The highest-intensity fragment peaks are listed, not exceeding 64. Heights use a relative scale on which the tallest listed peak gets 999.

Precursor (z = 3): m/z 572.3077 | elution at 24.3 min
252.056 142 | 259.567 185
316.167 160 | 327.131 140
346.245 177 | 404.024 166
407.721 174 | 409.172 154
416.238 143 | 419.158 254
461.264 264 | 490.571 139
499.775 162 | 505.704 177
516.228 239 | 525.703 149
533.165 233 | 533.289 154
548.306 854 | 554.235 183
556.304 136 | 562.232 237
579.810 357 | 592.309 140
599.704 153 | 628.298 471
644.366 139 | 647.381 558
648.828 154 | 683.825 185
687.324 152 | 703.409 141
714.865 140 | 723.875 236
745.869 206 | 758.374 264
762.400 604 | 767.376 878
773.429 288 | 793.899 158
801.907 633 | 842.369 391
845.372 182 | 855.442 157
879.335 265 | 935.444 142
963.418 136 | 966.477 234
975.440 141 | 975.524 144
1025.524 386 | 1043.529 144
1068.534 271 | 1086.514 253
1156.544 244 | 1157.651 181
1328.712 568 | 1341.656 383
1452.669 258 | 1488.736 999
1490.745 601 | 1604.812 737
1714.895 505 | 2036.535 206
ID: LLFK[+57.0215]SGSYDVSDKAK [75%]; or [+57.0215]-LLFKSGSYDVSDKAK [10%]; or something else [15%]
From protein: Chemotaxis protein MotB (SAMN05444388_11065, A0A1M5SNU0) | Location: 149-163 | Organism: Flavobacterium johnsoniae
Peak annotations for the leading candidate:
252.056 142 <n/a> | 259.567 185 <n/a>
316.167 160 <n/a> | 327.131 140 <n/a>
346.245 177 <y3> | 404.024 166 <n/a>
407.721 174 <n/a> | 409.172 154 <n/a>
416.238 143 <n/a> | 419.158 254 <n/a>
461.264 264 <y4> | 490.571 139 <n/a>
499.775 162 <n/a> | 505.704 177 <n/a>
516.228 239 <n/a> | 525.703 149 <n/a>
533.165 233 <n/a> | 533.289 154 <n/a>
548.306 854 <y5> | 554.235 183 <n/a>
556.304 136 <n/a> | 562.232 237 <n/a>
579.810 357 <n/a> | 592.309 140 <n/a>
599.704 153 <n/a> | 628.298 471 <n/a>
644.366 139 <n/a> | 647.381 558 <y6>
648.828 154 <n/a> | 683.825 185 <n/a>
687.324 152 <n/a> | 703.409 141 <b6>
714.865 140 <n/a> | 723.875 236 <n/a>
745.869 206 <n/a> | 758.374 264 <n/a>
762.400 604 <y7> | 767.376 878 <n/a>
773.429 288 <b7-NH3> | 793.899 158 <n/a>
801.907 633 <n/a> | 842.369 391 <n/a>
845.372 182 <n/a> | 855.442 157 <n/a>
879.335 265 <n/a> | 935.444 142 <n/a>
963.418 136 <n/a> | 966.477 234 <n/a>
975.440 141 <n/a> | 975.524 144 <n/a>
1025.524 386 <n/a> | 1043.529 144 <n/a>
1068.534 271 <b9> | 1086.514 253 <n/a>
1156.544 244 <y11> | 1157.651 181 <n/a>
1328.712 568 <n/a> | 1341.656 383 <y12>
1452.669 258 <n/a> | 1488.736 999 <y13>
1490.745 601 <n/a> | 1604.812 737 <n/a>
1714.895 505 <parent> | 2036.535 206 <n/a>

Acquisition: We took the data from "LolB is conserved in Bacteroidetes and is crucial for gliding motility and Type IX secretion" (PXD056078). Organism: Flavobacterium johnsoniae. Proteolysis was carried out with trypsin. Instrument used: timsTOF Pro.